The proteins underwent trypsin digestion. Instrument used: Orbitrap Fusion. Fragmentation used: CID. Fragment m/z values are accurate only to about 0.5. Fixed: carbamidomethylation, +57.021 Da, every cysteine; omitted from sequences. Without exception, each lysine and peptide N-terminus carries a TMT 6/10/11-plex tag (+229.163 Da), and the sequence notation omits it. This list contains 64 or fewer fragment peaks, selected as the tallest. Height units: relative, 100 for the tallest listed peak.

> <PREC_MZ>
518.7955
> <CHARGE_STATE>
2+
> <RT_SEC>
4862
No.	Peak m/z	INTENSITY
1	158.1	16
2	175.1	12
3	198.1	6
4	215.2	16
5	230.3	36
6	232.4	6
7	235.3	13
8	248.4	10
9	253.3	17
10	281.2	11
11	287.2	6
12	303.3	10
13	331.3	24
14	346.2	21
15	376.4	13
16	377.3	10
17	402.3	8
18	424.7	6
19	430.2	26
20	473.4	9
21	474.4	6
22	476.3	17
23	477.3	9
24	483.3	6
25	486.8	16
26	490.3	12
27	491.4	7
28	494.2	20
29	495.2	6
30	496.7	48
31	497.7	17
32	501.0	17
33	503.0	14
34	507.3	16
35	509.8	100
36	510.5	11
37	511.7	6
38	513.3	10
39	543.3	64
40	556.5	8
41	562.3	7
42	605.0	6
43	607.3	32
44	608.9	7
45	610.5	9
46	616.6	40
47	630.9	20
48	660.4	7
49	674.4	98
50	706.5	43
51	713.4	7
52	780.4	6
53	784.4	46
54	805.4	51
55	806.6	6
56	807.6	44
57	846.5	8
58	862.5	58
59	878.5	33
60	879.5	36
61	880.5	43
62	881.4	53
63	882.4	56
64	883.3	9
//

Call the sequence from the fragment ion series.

The 2+ precursor ion, m/z 518.7955, has neutral mass 1035.576 Da.

y ions: C-terminus first, starting mass water plus a proton (19.018):
y1 175.1: +156.1 = R
y ion 494.2: +319.1 = a gap that fits R + Y (order open)
y ion 607.3: +113.1 = L/I
y ion 706.5: +99.2 = V
The whole peptide (MH+) lies 330.1 above the last y ion, matching T with the terminal +229.16

For the b series, read from the N-terminus and start from a proton (1.007):
b1 331.3: +330.3 = T with the terminal +229.16
b2 430.2: +98.9 = V
b3 543.3: +113.1 = L/I
b4 674.4: +131.1 = M
b5 805.4: +131.0 = M
b6 862.5: +57.1 = G
Between the last b ion and the whole peptide (MH+ - H2O): 156.1 = R

Peptide matched to the spectrum: TVLMMGR, computed mass 1035.577 Da. The ladders do not distinguish L from I.

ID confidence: firm, 99%
Annotated peaks: p-H2O(2+) 509.8, b4 674.4, b3 543.3, b6 862.5, b5 805.4, y6 706.5, y5 607.3, b2 430.2, b1 331.3, y3-NH3 346.2, y4 494.2, y1-NH3 158.1, y1 175.1, a1 303.3, a2 402.3, b5 13C 806.6, y4 13C 495.2